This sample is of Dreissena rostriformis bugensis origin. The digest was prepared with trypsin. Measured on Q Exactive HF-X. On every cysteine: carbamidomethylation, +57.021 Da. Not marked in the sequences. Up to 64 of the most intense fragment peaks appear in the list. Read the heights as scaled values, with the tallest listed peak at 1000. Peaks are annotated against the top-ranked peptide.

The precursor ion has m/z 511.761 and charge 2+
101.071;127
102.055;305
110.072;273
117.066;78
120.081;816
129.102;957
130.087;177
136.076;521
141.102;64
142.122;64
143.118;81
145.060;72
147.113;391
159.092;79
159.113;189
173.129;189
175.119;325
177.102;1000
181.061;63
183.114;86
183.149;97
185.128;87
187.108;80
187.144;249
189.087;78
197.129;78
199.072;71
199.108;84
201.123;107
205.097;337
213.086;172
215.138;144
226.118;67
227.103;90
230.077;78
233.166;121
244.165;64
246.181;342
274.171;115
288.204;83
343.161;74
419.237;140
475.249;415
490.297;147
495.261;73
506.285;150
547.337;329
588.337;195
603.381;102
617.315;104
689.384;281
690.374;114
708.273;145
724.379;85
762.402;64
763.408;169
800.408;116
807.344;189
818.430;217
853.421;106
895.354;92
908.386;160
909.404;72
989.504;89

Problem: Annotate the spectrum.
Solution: 147.113: y1, 246.181: y2, 475.249: y5, 588.337: y6, 689.384: y7, 818.430: y8, 205.097: b2, 129.102: y1-H2O, 130.087: y1-NH3, 800.408: y8-H2O, 177.102: a2, 230.077: internal-GGD, 343.161: internal-LGGD, 102.055: E immonium, 120.081: F immonium

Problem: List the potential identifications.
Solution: GFETLGGDVK (confidence 0.99)

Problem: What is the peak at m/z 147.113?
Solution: The m/z 147.113 peak is y1, meaning the last residue (K), charge 1+.

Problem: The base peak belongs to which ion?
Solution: What appears at m/z 177.102 is a2, namely the first 2 residues (GF), charge 1+, minus CO.

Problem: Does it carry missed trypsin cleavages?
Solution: No missed sites.